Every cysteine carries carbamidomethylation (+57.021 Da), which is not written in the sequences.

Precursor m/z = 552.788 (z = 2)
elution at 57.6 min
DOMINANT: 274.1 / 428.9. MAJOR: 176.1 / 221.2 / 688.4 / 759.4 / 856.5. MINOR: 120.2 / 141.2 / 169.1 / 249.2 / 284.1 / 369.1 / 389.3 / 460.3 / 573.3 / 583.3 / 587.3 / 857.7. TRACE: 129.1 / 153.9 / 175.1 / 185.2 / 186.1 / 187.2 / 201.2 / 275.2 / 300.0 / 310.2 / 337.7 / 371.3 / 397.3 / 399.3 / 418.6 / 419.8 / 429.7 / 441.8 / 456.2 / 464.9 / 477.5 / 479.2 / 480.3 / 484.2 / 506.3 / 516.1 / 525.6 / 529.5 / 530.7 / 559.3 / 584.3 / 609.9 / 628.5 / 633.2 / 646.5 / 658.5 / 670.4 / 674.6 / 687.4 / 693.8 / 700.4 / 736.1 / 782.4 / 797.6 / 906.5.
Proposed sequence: FTPADIADVR
Confidence: 0.99
Modifications: none | Explained intensity: 56% | Bonds covered: 8 of 9 | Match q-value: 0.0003 | Protein match: Quinolinate synthase (nadA, A0A2N9AQX7) | Protein positions: 213-222 | Precursor neutral mass: 1103.561 Da | Order taken from the database: F1-T2
Interpreted peaks: {"y(8)++": 428.9, "y(2)": 274.1, "y(8)": 856.5, "y(6)": 688.4, "a(2)": 221.2, "y(7)": 759.4, "y(4)": 460.3, "b(2)": 249.2, "y(5)": 573.3, "y(8) isotope": 857.7, "y(3)": 389.3, "y(1)": 175.1, "b(4)-H2O": 399.3, "y(6)-H2O": 670.4}

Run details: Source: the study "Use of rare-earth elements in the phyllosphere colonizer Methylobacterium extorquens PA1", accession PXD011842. The sample under study is from Methylorubrum extorquens PA1. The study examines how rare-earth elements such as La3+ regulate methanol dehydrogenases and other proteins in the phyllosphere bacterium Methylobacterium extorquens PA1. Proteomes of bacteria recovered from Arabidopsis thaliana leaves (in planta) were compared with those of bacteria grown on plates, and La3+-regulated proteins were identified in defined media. Protease for the digest: trypsin. The measurements used Orbitrap Fusion as the mass spectrometer and HCD for fragmentation. Low-resolution MS/MS; allow 0.5 m/z on fragment masses.